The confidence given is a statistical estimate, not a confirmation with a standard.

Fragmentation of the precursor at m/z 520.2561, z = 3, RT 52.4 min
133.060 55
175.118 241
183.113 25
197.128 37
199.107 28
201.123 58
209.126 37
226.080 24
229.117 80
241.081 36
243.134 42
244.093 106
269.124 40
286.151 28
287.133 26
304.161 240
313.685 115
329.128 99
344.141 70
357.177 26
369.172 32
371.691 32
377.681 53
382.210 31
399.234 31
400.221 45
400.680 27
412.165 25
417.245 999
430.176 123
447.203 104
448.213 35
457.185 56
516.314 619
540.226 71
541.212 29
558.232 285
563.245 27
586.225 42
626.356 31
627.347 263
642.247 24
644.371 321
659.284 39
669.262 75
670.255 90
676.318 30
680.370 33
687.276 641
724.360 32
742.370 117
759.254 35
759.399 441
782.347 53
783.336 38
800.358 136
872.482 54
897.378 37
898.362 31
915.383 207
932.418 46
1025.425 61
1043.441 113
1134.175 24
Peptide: TPCQQELDQVLER, probability 95%
Modified residues: none
Calculated mass: 1557.7457 Da
Precursor error: +0.5 ppm
Backbone bonds with an ion: 10 of 12
Source protein: Insulin-like growth factor-binding protein 2 (IGFBP2, P18065)
Position in protein: 225-237
Organism: Homo sapiens
Precursor neutral mass: 1557.746 Da
Order not fixed by the main ion series: T1-P2, C3-Q4
Peak labels: 175.12: y(1), 304.16: y(2), 417.25: y(3), 209.13: y(3)^2, 516.31: y(4), 644.37: y(5), 759.40: y(6), 872.48: y(7), 199.11: b(2), 430.18: b(4), 558.23: b(5), 687.28: b(6), 800.36: b(7), 915.38: b(8), 1043.44: b(9), 286.15: y(2)-H2O, 287.13: y(2)-NH3, 399.23: y(3)-H2O, 400.22: y(3)-NH3, 626.36: y(5)-H2O, 627.35: y(5)-NH3, 313.69: y(5)-H2O^2, 742.37: y(6)-NH3, 371.69: y(6)-NH3^2, 412.17: b(4)-H2O, 540.23: b(5)-H2O, 669.26: b(6)-H2O, 670.26: b(6)-NH3, 782.35: b(7)-H2O, 783.34: b(7)-NH3, 897.38: b(8)-H2O, 898.36: b(8)-NH3, 1025.43: b(9)-H2O, 659.28: a(6), 201.12: LD-CO internal, 229.12: LD internal, 243.13: EL internal, 244.09: DQ internal, 329.13: PCQ internal, 357.18: LDQ internal, 457.19: PCQQ internal, 586.23: PCQQE internal

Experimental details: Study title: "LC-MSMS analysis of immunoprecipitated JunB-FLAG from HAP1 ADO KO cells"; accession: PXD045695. The origin of the sample is Homo sapiens. The sample: strain: HAP1; material: cells; genotype: ADO knockout, transfected with JUNB-FLAG plasmid; health: chronic myelogenous leukemia derived cell line; treatment: non-targeting control siRNA; dose: 25 nM siRNA; medium: IMDM; extract: JUNB-FLAG immunoprecipitation (Flag-Trap), Arg-C digest. MS2 spectra: HCD, acquired on Orbitrap Eclipse.